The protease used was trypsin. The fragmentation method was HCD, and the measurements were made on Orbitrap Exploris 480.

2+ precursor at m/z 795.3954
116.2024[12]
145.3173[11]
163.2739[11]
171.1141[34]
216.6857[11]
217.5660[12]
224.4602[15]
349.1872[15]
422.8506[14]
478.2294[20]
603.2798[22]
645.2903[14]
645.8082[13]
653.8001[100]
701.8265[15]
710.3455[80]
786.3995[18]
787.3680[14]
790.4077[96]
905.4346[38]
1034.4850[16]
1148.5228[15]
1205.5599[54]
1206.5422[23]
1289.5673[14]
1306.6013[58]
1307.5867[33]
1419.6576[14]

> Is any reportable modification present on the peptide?
No modifications to list.

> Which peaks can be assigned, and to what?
{"y(3) +SSR": 349.19, "y(4) +E": 478.23, "y(7) +PSK": 790.41, "y(8) +D": 905.43, "y(9) +E": 1034.49, "y(10) +N": 1148.52, "y(11) +G": 1205.56, "y(11)++": 603.28, "y(12) +T": 1306.60, "y(12)++": 653.80, "y(13) +I": 1419.66, "y(13)++": 710.35, "b(2) +AV": 171.11, "y(12)-NH3": 1289.57, "y(12)-NH3++": 645.29, "y(13)-NH3++": 701.83, "parent-H2O++": 786.40}

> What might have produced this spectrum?
AVITGNEDPSKESSR
Conf.: secure, 99%
Also possible: -

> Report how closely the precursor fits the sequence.
The m/z calculates to 795.3919, so the error is +4.4 ppm.

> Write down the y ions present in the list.
y3, y4, y7, y8, y9, y10, y11, y12 and y13.

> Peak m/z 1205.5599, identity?
The ion observed at m/z 1205.5599 is y(11). It represents the last 11 residues (GNEDPSKESSR), charge 1+.